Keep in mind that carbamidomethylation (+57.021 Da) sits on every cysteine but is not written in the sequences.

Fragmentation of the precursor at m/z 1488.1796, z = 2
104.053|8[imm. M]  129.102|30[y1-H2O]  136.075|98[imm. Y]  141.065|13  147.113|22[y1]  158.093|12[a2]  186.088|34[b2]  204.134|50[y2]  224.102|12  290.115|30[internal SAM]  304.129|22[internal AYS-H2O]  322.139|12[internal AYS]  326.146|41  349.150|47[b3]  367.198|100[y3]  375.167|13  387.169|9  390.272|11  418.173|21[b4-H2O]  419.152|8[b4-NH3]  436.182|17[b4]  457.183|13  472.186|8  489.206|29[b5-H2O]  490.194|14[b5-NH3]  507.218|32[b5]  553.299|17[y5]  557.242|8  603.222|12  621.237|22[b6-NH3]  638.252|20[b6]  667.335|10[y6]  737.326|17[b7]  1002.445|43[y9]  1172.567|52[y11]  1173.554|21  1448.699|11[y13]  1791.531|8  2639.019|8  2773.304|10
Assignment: NAYSAMVNYDQNGVYIGLGYDNSVYGK (confident)
Modifications: none
Formula: C132H191N33O44S
Monoisotopic mass: 2974.3443 Da
Precursor mass error: +0.1 ppm
Cleavages seen: 14 of 26
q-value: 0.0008
Precursor neutral mass: 2974.345 Da

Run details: Protease for the digest: trypsin. The instrument was Q Exactive. Where isotope peaks gave a fragment's charge, it was converted to its singly charged m/z.